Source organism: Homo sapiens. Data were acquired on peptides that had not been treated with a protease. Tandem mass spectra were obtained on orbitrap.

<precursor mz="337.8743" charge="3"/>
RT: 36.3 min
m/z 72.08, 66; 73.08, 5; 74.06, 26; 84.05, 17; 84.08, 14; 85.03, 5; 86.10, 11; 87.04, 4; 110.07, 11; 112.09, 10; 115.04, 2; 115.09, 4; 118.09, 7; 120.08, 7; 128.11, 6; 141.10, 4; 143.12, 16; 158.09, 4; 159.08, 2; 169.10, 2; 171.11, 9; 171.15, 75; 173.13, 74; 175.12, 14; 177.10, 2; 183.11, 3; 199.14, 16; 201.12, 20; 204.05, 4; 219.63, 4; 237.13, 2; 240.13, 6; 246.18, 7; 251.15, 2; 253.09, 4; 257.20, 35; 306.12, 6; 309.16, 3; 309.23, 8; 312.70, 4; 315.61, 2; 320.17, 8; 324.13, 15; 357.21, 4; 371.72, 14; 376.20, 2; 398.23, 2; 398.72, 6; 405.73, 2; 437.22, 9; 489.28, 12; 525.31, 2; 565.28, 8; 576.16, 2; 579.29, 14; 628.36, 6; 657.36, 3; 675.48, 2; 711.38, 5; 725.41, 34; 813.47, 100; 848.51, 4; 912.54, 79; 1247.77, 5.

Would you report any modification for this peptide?
None to report.

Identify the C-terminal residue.
R, arginine.

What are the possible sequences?
VVAPRLNSR
P(correct): 99%
Not ruled out: none in contention

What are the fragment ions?
813.47 = y7, 912.54 = y8, 171.15 = a2, 725.41 = y6-NH3, 143.12 = internal VA-CO, 199.14 = b2, 371.72 = y6++, 175.12 = y1, 489.28 = y4, 86.10 = Imm-L/I, 112.09 = Imm-R-NH3, 171.11 = internal VA, 398.72 = y7-NH3++, 628.36 = y5-NH3, 158.09 = y1-NH3, 141.10 = internal AP-CO, 398.23 = y7-H2O++, 169.10 = internal AP, 376.20 = y3

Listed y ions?
y1, y3, y4, y6, y7 and y8.

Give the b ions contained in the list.
b2.